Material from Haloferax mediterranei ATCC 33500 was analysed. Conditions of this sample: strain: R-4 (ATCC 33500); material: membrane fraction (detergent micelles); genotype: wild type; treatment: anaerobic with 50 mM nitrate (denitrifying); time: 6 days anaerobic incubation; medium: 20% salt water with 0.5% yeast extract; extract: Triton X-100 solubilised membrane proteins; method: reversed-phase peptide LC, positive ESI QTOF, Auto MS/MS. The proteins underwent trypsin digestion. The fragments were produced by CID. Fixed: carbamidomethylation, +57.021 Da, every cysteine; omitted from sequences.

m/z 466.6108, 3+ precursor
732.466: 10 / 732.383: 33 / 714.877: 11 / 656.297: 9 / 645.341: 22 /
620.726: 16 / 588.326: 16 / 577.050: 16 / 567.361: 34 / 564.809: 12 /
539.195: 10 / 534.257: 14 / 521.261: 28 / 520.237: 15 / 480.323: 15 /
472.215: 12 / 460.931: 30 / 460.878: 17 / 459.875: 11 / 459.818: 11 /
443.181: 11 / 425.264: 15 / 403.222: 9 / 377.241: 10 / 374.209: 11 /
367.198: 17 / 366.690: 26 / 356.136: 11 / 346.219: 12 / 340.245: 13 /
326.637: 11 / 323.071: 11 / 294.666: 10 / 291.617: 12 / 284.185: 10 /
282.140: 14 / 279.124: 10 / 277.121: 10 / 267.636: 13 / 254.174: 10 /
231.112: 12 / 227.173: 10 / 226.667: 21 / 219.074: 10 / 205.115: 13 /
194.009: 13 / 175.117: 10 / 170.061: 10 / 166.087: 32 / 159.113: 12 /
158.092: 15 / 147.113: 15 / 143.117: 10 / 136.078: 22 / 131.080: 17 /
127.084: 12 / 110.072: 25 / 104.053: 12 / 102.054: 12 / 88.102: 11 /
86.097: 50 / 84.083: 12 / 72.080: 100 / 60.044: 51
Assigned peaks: 60.044 = imm S; 72.080 = imm V; 86.097 = imm L/I; 110.072 = imm H; 136.078 = imm Y; 158.092 = y1-NH3+; 175.117 = y1+; 284.185 = b5++; 294.666 = y4++; 366.690 = y6++; 377.241 = b7++; 425.264 = y3+; 460.931 = precursor-NH3+++; 480.323 = b4+; 564.809 = y10++; 567.361 = b5+; 588.326 = y4+; 645.341 = y5+; 732.383 = y6+
Interpretation: IRPISVSGYHIR
Estimated probability: 90%
Next best: none close
Mods: none; Chemical formula: C63H104N20O16; Monoisotopic mass: 1396.7939 Da; Bond coverage: 8 of 11; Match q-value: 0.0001; Protein match: Methylmalonyl-CoA mutase (sbm, I3R2X8); Location: 235-246; Observed mass: 1396.811 Da